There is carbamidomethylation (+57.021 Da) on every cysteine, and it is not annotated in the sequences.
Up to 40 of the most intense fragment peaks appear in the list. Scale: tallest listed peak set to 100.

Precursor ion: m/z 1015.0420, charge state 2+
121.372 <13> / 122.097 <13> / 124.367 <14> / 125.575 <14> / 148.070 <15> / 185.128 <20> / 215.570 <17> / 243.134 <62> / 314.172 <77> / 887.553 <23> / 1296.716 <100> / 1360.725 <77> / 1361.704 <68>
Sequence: LEAIELPEVLEM(ox)DGLLTK, 60%
Measured neutral mass: 2028.069 Da
Labelled peaks:
185.128  AI internal
243.134  b2+
314.172  b3+
1360.725  y12+

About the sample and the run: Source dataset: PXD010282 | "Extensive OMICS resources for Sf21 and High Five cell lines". Species in the dataset: Spodoptera frugiperda and Trichoplusia ni. The sample: strain: High Five; material: cells; extract: tryptic peptides, high pH reversed-phase prefractionated; method: MaxQuant Andromeda peak list, HCD FTMS. Peptides were generated by digestion with trypsin. Fragment peaks have been charge-reduced to 1+ wherever their charge could be determined.